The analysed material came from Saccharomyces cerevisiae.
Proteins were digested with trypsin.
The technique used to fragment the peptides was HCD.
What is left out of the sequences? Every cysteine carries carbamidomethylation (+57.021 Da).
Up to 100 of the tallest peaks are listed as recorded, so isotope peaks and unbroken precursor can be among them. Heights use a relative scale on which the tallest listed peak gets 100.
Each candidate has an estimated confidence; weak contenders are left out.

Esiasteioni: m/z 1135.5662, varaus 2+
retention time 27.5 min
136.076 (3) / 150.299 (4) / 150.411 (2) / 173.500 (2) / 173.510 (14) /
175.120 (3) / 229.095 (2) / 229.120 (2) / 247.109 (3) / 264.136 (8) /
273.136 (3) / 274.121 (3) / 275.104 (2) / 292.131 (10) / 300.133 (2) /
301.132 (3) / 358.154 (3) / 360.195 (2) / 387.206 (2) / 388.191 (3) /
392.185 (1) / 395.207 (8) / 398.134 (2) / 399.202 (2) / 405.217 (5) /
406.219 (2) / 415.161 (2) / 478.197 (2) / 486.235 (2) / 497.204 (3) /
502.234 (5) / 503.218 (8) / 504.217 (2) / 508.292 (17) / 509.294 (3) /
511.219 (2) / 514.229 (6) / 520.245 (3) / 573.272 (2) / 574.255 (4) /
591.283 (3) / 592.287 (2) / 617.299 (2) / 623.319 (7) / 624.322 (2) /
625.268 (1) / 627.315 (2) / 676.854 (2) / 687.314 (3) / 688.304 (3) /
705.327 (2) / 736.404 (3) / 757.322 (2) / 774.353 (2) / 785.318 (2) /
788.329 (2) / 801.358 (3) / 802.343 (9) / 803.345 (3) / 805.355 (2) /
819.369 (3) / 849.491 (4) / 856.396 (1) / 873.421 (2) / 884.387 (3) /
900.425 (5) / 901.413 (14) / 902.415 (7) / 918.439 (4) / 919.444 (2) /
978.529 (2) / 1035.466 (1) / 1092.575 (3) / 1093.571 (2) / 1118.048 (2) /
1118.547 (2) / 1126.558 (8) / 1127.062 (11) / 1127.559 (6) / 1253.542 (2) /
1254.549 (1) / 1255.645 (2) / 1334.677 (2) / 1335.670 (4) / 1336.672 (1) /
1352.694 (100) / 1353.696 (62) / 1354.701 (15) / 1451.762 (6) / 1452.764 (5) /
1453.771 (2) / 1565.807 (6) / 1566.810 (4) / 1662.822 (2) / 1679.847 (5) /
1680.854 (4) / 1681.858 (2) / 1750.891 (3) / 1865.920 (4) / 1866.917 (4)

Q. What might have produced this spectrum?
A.
  QYIDANNVPYNELLDLGYR (secure, 99%)

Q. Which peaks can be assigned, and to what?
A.
mz,ion
1352.694,y11
1353.696,y11 13C
508.292,y4
1354.701,y11 13C2
901.413,b8-NH3
1127.062,p-H2O++ 13C
292.131,b2
802.343,b7-NH3
264.136,a2
1126.558,p-H2O++
395.207,y3
503.218,b4-NH3
623.319,y5
902.415,b8-NH3 13C
1451.762,y12
1127.559,p-H2O++ 13C2
1565.807,y13
405.217,b3
900.425,b8-H2O
1679.847,y14
1452.764,y12 13C
502.234,b4-H2O
1866.917,y16 13C
1680.854,y14 13C
918.439,b8
1566.810,y13 13C
574.255,b5-NH3
1865.920,y16
1335.670,y11-NH3
849.491,y7
1750.891,y15
819.369,b7
1092.575,y9
274.121,b2-H2O
736.404,y6
801.358,b7-H2O
688.304,b6-NH3
591.283,b5
509.294,y4 13C
687.314,b6-H2O
803.345,b7-NH3 13C
136.076,immonium Y
388.191,b3-NH3
520.245,b4
175.120,y1
1334.677,y11-H2O
387.206,b3-H2O
415.161,internal DANN
1255.645,y10
1453.771,y12 13C2
978.529,y8
504.217,internal PYNE
1662.822,y14-NH3
1093.571,y9 13C
676.854,y11++
705.327,b6
275.104,b2-NH3
919.444,b8 13C
573.272,b5-H2O
399.202,internal ANNV
1681.858,y14 13C2
592.287,b5 13C
624.322,y5 13C
229.120,internal ID
300.133,internal ANN
229.095,internal NN
360.195,internal VPY
406.219,b3 13C
617.299,internal PYNEL
392.185,internal YID
1336.672,y11-NH3 13C

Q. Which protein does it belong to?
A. Phosphoadenosine phosphosulfate reductase (MET16, P18408), residues 197 to 215.